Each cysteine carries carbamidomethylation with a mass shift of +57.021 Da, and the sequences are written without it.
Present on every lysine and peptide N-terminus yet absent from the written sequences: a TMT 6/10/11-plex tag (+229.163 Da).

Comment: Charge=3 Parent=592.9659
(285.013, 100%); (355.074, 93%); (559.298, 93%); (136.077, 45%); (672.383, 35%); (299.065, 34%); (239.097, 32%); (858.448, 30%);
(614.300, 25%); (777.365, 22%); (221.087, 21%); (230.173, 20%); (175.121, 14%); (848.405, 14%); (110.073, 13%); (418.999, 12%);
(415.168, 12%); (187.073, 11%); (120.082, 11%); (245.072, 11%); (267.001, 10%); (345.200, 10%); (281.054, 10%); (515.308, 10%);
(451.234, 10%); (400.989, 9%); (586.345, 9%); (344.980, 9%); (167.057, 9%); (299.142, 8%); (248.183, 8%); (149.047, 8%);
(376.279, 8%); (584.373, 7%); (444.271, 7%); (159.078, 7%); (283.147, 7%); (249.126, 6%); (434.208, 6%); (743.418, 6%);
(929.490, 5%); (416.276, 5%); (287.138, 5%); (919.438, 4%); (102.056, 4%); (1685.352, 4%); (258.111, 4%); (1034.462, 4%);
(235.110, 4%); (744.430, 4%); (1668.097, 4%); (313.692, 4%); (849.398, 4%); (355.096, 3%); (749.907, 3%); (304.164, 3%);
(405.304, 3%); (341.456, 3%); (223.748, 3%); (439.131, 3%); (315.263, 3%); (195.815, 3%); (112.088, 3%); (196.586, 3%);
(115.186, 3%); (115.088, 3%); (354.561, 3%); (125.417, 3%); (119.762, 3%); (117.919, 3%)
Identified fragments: 175.121: y(1), 304.164: y(2), 451.234: y(3), 614.300: y(4), 777.365: y(5), 848.405: y(6), 919.438: y(7), 1034.462: y(8), 345.200: b(1), 444.271: b(2), 559.298: b(3), 672.383: b(4), 743.418: b(5), 858.448: b(6), 929.490: b(7), 287.138: y(2)-NH3, 434.208: y(3)-NH3, 299.142: y(4)-NH3(2+), 416.276: a(2), 258.111: int. ADA, 102.056: imm(E), 112.088: imm(R-NH3), 120.082: imm(F), 136.077: imm(Y), 230.173: tag ion
Ranked matches: {"DVDIADAAYYFER": 0.99}
Mods: only the fixed ones | Precursor error: +10.7 ppm | Intensity explained: 43% | Bond coverage: 12 of 12 | Residues whose order the peaks leave open: none

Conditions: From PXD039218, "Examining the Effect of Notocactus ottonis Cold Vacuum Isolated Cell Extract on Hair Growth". Sample conditions: organism: Mus musculus; material: skin; treatment: vehicle (propylene glycol, ethanol, water); time: 1 week; fraction: 4. Proteins were proteolysed with trypsin. Instrument: Q Exactive (fragmentation by HCD).